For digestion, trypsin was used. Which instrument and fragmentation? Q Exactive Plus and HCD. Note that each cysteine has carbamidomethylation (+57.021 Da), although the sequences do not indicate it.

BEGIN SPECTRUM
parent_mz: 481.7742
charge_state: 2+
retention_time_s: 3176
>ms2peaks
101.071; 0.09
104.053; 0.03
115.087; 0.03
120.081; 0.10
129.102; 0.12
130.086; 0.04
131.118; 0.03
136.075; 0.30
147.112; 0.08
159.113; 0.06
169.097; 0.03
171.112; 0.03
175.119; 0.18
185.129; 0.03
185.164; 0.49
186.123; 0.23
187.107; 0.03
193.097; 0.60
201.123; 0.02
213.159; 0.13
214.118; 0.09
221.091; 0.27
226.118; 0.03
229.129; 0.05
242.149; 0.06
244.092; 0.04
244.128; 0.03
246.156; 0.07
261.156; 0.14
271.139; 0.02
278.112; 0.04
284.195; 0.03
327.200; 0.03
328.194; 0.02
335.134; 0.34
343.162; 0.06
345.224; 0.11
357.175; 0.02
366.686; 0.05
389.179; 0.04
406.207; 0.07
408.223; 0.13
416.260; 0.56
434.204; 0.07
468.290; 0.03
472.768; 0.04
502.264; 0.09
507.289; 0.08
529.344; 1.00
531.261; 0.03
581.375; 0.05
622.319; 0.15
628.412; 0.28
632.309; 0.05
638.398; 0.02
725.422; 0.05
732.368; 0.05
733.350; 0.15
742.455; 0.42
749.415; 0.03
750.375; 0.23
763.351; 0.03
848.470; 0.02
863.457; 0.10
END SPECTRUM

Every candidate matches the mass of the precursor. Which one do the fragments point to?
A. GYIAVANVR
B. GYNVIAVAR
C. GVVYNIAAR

Result: B, GYNVIAVAR.

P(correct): 99%
Matched peaks:
- 136.075: Y immonium
- 171.112: int AV
- 175.119: y1
- 185.129: int IA
- 185.164: int VI-CO
- 186.123: int NV-CO
- 193.097: a2
- 213.159: int VI
- 214.118: int NV
- 221.091: b2
- 229.129: y2-NH3
- 242.149: int AVA
- 246.156: y2
- 278.112: int YN
- 284.195: int VIA
- 327.200: int NVI
- 328.194: y3-NH3
- 335.134: b3
- 345.224: y3
- 406.207: a4
- 416.260: y4
- 434.204: b4
- 472.768: precursor-H2O²⁺
- 529.344: y5
- 628.412: y6
- 725.422: y7-NH3
- 742.455: y7
Looks chimeric with: AAQLNIAMTNGNAR, charge 3, m/z 482.25; its peaks: b3 271.139, y5 531.261, y6 632.309, y7 763.351